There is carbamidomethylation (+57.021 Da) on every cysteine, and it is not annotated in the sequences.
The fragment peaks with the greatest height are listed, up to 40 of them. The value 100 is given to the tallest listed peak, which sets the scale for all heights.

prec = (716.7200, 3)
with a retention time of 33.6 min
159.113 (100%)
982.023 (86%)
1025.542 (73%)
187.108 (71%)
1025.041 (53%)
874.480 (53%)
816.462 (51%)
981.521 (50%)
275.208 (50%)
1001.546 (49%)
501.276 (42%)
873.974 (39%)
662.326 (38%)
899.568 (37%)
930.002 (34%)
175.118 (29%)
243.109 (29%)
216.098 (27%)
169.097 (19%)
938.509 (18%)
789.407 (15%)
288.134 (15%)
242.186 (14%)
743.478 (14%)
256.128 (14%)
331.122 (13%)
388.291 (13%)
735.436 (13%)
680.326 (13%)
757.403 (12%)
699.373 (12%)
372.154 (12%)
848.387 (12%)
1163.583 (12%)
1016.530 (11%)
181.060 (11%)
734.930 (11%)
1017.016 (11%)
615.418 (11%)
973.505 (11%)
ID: VSSQDYGRDLQGVQNLLKK
How sure: very high, 99%
Modified residues: none | Monoisotopic mass: 2147.1335 Da | Error: +2.2 ppm | Bond coverage: 10 of 18 | Protein: Spectrin alpha chain, erythrocytic 1 (SPTA1, P02549) | Species: Homo sapiens | Order taken from the database: S3-Q4, G7-Q11, G12-V13, N15-L16
Peak assignments: 275.21 = y2, 388.29 = y3, 615.42 = y5, 743.48 = y6, 899.57 = y8, 734.93 = y13 2+, 816.46 = y14 2+, 873.97 = y15 2+, 981.52 = y17 2+, 1025.04 = y18 2+, 187.11 = b2, 1016.53 = y18-NH3 2+, 169.10 = b2-H2O, 256.13 = b3-H2O, 159.11 = a2, 216.10 = internal SQ, 242.19 = internal LK, 243.11 = internal QN, 331.12 = internal SQD, 735.44 = y13 2+ isotope, 874.48 = y15 2+ isotope, 982.02 = y17 2+ isotope, 1025.54 = y18 2+ isotope

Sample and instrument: The sample was sourced from Homo sapiens. Conditions of this sample: material: lung tissue; clinical group: adjacent non-tumor lung; method: label-free LC-MS/MS, Q Exactive, basic reversed-phase fractionation; fraction: bRPLC fraction 03. Cleaved with trypsin. For these spectra the fragmentation method was HCD.